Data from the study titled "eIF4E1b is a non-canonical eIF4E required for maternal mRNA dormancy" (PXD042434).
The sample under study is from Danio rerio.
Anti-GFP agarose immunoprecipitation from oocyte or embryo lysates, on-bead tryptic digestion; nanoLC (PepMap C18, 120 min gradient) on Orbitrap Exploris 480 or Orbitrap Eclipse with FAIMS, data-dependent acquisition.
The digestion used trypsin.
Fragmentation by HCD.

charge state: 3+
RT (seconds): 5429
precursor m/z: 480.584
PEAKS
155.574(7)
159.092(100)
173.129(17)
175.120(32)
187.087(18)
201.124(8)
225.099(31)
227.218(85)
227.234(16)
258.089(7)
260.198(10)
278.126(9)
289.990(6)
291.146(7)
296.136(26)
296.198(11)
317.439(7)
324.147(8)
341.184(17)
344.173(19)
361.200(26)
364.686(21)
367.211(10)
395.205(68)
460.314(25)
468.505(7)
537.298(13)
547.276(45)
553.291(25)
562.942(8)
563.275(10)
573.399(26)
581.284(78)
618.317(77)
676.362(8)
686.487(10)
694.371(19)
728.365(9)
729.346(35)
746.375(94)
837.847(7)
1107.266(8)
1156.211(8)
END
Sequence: HSAVWIQAWWR, probability 0.99
Formula: C70H94N20O14
Intensity explained: 67%
Bonds covered: 9 of 10
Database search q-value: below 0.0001
Source protein: Unconventional myosin-Ic (myo1cb, A0A286Y9H2)
Position in protein: 765-775
Taxon: Danio rerio
Precursor neutral mass: 1438.730 Da
Peak annotations: W immonium 159.092; y5 746.375; b5 581.284; y4 618.317; b4 395.205; y3 547.276; y5-NH3 729.346; y1 175.120; b2 225.099; y2 361.200; b3 296.136; a5 553.291; y2-NH3 344.173; b6 694.371; b5-H2O 563.275; a4 367.211; b3-H2O 278.126; b6-H2O 676.362; b5^2+ 291.146